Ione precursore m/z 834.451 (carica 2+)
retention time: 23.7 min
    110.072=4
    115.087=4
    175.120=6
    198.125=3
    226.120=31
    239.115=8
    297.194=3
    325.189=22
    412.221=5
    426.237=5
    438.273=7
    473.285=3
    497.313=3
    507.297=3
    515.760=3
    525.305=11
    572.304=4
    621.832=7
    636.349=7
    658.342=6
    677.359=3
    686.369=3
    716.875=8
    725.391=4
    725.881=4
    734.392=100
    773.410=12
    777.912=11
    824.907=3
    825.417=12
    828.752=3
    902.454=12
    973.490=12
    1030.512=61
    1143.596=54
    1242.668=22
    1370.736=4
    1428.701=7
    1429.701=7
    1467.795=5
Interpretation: LSPQVLGAEHYQVAR
Conf.: confident
Modifications: none
Molecular formula: C74H118N22O22
Cleavages seen: 12 of 14
Protein match: ATP synthase subunit beta (atpD, A0A8S0XAE2)
Peptide ends: one end was not made by the enzyme
Stretches of unproven order: Q12-A14
Peak labels: 110.072: immonium H; 175.120: y(1); 198.125: int. PQ-CO; 226.120: int. PQ; 325.189: int. PQV; 412.221: int. SPQV; 426.237: b(4); 438.273: int. PQVL; 473.285: y(4); 497.313: a(5); 507.297: b(5)-H2O; 515.760: y(9)++; 525.305: b(5); 572.304: y(10)++; 621.832: y(11)++; 636.349: y(5); 677.359: y(12)-NH3++; 725.391: y(13)-H2O++; 725.881: y(13)-NH3++; 734.392: y(13)++; 773.410: y(6); 777.912: y(14)++; 902.454: y(7); 973.490: y(8); 1030.512: y(9); 1143.596: y(10); 1242.668: y(11); 1370.736: y(12)

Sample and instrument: Species sampled: Acididesulfobacillus acetoxydans. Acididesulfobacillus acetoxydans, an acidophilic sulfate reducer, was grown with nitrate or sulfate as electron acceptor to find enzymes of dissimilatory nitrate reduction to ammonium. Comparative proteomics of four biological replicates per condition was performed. The sample: strain: DSM 29876; material: cells; medium: anoxic basal medium with glycerol and yeast extract; time: mid-exponential phase; treatment: sulfate as electron acceptor (20 mM sulfate). The protease used was trypsin. Instrument and fragmentation method: Orbitrap Exploris 480, HCD.